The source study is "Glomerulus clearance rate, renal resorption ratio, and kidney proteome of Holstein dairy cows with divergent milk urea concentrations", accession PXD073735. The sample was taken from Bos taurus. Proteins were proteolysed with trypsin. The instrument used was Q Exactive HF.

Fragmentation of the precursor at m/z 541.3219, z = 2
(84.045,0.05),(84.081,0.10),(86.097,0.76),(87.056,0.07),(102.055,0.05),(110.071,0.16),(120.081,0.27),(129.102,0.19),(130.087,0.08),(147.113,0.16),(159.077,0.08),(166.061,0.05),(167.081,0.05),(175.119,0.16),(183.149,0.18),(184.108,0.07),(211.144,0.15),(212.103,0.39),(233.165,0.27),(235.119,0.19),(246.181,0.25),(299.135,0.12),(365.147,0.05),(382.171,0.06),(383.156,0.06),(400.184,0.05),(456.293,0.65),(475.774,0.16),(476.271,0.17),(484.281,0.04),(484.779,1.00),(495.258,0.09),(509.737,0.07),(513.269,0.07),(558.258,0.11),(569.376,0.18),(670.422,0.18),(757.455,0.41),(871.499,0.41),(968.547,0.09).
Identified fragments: 175.119 y1 +R, 456.293 y4 +PAL, 569.376 y5 +I, 670.422 y6 +T, 757.455 y7 +S, 871.499 y8 +N, 968.547 y9 +P, 484.779 y9²⁺, 211.144 b2 +IP, 513.269 b5 +NST, 475.774 y9-H2O²⁺, 476.271 y9-NH3²⁺, 495.258 b5-H2O, 183.149 a2, 184.108 PN-CO internal, 212.103 PN internal, 299.135 PNS internal, 400.184 PNST internal, 86.097 imm(L/I), 87.056 imm(N)
Sequence: IPNSTIPALR
Posterior probability: 99%
Alternatives: n/a
Theoretical neutral mass: 1080.6291 Da | Explained intensity: 69% | Bonds covered: 7 of 9 | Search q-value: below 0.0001 | Source protein: Lysophospholipid acyltransferase 5 (LPCAT3, Q3SZL3) | Species: Bos taurus | Neutral mass: 1080.629 Da | Order taken from the database: P7-L9